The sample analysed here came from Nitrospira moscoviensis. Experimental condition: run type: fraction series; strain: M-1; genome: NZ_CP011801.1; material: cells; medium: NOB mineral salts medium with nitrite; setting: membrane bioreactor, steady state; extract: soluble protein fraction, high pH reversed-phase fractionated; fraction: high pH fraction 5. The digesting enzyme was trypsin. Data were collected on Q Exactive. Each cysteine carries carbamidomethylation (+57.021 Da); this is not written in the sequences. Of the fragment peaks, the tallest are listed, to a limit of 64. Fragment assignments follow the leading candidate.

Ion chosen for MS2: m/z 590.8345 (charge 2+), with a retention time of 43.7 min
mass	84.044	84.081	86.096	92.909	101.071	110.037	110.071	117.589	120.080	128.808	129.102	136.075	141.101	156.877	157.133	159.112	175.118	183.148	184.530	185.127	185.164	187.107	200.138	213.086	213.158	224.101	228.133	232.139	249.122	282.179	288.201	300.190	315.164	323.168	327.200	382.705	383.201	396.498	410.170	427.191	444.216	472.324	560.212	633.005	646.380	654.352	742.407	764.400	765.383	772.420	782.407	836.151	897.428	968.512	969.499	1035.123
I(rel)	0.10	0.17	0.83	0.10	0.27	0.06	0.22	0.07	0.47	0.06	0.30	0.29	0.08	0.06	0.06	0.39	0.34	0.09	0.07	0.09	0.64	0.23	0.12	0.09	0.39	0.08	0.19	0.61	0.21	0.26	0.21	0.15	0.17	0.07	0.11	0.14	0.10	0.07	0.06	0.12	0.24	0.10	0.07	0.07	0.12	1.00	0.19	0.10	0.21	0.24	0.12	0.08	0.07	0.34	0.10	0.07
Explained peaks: 654.352 [y6]; 86.096 [imm. L/I]; 185.164 [a2]; 232.139 [y2]; 213.158 [b2]; 159.112 [int. VS-28]; 968.512 [y9]; 175.118 [y1]; 101.071 [imm. Q]; 282.179 [b3-18]; 444.216 [y4]; 187.107 [int. VS]; 765.383 [y7-17]; 228.133 [int. VQ]; 315.164 [int. SVQ]; 300.190 [b3]; 382.705 [y7-18^2]; 782.407 [y7]; 200.138 [int. VQ-28]; 427.191 [y4-17]; 764.400 [y7-18]; 84.044 [imm. Q-17]; 213.086 [int. PD]
Proposed sequence: LVSVQPLPDGR, probability 0.99
Modified residues: none
Elemental formula: C52H89N15O16
Explained intensity: 63%
Bonds covered: 7 of 10
Precursor neutral mass: 1179.654 Da
Stretches of unproven order: L1-V2, P6-L7, P8-D9